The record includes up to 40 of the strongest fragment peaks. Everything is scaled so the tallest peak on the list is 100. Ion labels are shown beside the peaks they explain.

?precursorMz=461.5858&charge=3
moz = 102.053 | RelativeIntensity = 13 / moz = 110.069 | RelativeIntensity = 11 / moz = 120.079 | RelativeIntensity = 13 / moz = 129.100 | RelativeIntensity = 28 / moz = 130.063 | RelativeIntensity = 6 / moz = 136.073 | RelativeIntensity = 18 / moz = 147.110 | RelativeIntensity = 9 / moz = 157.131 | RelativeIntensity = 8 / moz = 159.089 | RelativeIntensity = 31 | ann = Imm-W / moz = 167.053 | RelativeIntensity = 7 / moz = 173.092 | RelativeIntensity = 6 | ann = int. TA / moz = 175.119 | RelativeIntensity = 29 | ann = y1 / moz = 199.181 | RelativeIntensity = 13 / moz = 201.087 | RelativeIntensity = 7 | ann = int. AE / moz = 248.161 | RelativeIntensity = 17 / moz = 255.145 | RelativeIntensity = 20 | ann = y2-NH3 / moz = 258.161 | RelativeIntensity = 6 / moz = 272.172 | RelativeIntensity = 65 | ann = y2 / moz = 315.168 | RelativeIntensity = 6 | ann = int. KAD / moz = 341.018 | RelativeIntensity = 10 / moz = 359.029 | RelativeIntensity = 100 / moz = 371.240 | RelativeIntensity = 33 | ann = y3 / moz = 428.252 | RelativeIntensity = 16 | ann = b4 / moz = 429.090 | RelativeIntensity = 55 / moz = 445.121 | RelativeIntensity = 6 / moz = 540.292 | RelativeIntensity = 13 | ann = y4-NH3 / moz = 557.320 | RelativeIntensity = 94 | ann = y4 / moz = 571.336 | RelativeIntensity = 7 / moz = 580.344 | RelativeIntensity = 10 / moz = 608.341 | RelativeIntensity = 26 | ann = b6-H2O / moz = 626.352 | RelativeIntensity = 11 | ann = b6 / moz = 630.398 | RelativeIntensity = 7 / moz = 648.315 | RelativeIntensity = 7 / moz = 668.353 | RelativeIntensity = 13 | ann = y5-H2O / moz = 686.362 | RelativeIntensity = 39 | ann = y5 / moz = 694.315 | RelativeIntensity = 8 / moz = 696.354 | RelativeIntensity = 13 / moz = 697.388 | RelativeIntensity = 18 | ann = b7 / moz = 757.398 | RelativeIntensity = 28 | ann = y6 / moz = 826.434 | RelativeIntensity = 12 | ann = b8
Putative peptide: IKADPTAEWVPR (confidence 99%)
Elemental formula: C63H99N17O18
Error: +0.1 ppm
Intensity explained: 56%
Cleavages seen: 7 of 11

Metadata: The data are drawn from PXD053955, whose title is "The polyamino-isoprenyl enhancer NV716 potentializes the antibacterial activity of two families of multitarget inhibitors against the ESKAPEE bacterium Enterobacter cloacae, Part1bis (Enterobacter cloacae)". Origin (species): Enterobacter cloacae. The study tests whether the membrane-permeabilizing enhancer NV716 lets oxadiazolone (OX) and cyclipostin/cyclophostin (CyC) inhibitors act on Enterobacter cloacae. It identifies their protein targets by click-chemistry activity-based protein profiling. Cultures were treated with alkyne probes iBPyneOX or CyC32yne plus NV716, or DMSO plus NV716 as the control. Biotin-clicked proteins were enriched on streptavidin and compared by label-free quantification. Digestion of the proteins employed trypsin. Mass spectrometer: Q Exactive Plus. Multiply charged fragments may be listed at their singly charged m/z, since the data were charge-deconvoluted.